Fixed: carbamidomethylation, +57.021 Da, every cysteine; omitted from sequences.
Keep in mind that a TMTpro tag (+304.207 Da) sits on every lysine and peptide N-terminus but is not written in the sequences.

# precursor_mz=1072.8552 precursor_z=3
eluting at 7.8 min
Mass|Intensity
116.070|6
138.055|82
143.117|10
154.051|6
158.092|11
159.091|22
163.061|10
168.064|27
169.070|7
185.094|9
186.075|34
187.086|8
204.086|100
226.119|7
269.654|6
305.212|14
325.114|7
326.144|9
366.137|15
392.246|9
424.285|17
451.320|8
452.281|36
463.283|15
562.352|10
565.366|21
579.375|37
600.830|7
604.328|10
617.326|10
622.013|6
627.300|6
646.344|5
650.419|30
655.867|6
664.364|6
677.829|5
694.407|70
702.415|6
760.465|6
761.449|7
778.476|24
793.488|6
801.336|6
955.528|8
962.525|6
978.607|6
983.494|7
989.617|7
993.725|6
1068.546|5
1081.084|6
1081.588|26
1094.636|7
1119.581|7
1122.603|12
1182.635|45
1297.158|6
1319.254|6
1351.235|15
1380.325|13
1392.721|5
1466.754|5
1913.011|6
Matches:
  FLEPYN(HexNAc2Hex4)DSIQAQK with an M+1 precursor, highly likely, 90%
Monoisotopic mass: 3214.5413 Da
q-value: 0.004
Protein: Sodium/potassium-transporting ATPase subunit beta-2 (ATP1B2, P14415)
Protein positions: 113-125
Taxon: Homo sapiens
Observed mass: 3215.544 Da (M+1 peak)
Peak annotations:
ox HexNAc fragment: 138.06
ox HexNAc-2H2O: 168.06
ox HexNAc-H2O: 186.08
ox HexNAc: 204.09
tag ion: 305.21
ox HexHexNAc: 366.14
a1: 424.29
y1: 451.32
b1: 452.28
y2-NH3: 562.35
b2: 565.37
y2: 579.38
y8++: 604.33
y3: 650.42
b3: 694.41
y4-H2O: 760.47
y4-NH3: 761.45
y4: 778.48
y6: 978.61
Y0++: 1081.08
Y0++ isotope: 1081.59
Y1++: 1182.64

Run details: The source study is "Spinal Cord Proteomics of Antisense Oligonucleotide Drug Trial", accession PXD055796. Sampled organism(s): Homo sapiens. Sample conditions: run type: fraction series; material: spinal cord tissue; extract: high-pH reversed-phase peptide fraction; fraction: 86. The protease used was trypsin. The mass spectrometer used was Orbitrap Astral, with HCD as the fragmentation method.